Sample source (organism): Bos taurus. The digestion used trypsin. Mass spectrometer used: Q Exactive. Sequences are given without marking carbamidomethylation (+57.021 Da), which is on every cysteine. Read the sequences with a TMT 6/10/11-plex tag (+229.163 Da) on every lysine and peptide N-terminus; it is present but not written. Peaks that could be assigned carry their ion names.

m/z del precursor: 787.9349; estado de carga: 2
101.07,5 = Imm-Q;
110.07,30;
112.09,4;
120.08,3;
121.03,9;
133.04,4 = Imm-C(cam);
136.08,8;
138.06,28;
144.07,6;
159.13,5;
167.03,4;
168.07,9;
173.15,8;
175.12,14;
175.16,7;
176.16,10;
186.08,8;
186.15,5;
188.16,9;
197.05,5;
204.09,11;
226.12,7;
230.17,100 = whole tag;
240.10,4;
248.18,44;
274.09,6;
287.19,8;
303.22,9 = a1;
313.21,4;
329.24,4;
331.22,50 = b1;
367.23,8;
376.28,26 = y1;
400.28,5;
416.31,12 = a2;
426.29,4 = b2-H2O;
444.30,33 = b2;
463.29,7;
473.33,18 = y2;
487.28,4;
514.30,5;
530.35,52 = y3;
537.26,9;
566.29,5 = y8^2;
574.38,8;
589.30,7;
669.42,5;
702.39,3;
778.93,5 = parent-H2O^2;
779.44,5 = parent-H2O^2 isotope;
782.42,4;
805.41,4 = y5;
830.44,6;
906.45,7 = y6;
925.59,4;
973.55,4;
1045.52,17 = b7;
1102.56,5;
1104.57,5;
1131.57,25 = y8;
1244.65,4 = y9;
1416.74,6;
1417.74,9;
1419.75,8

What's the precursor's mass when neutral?
1573.855 Da; that is (m/z − 1.00728) times 2.

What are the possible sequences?
TLPQTCDGPK (prob. 99%)

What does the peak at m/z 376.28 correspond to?
Peak at m/z 376.28, assigned y1: the last residue (K), charge 1+.